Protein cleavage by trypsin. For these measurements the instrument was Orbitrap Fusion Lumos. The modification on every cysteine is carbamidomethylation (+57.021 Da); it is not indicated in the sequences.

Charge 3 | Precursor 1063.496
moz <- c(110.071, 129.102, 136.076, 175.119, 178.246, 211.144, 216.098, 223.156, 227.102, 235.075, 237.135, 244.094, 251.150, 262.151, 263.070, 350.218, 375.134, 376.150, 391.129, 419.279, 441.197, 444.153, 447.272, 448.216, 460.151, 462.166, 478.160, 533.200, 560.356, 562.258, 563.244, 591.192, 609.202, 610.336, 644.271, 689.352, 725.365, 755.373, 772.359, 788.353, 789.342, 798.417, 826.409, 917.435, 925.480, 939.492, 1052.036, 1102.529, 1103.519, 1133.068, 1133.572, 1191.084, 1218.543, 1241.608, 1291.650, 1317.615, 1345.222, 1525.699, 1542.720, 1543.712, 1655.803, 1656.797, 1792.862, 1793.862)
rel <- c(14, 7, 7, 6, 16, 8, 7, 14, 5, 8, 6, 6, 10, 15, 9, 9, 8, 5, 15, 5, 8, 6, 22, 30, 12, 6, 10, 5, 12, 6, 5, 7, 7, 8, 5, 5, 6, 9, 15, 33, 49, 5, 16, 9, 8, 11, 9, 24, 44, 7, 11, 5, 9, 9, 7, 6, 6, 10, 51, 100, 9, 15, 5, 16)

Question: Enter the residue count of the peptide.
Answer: It has 27 residues.

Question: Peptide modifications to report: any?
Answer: Yes (oxidation on M1).

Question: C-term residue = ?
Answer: Arginine, written R.

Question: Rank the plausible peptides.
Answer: M[Oxidation]DQSMVTDYPLVHIPEVDWKPENGESR (0.95)

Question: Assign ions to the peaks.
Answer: 175.119 is y1; 262.151 is y2; 448.216 is y4; 562.258 is y5; 788.353 is y7; 1102.529 is y9; 1542.720 is y13; 1655.803 is y14; 1792.862 is y15; 1133.068 is y19++; 263.070 is b2; 391.129 is b3; 478.160 is b4; 609.202 is b5; 216.098 is y4-NH3++; 1525.699 is y13-NH3; 460.151 is b4-H2O; 591.192 is b5-H2O; 644.271 is b6-CH4SO; 235.075 is a2; 350.218 is LVH internal; 376.150 is DYP internal; 441.197 is PEVD internal; 447.272 is PLVH internal; 462.166 is DQSM internal; 560.356 is PLVHI internal; 755.373 is PEVDWK internal; 110.071 is immonium H; 136.076 is immonium Y; 1133.572 is y19++ M+1; 1656.797 is y14 M+1

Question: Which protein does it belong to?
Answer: S9 family peptidase (CLI71_08980, A0A2A6EE75), residues 215 to 241 (shared; other genes: 13).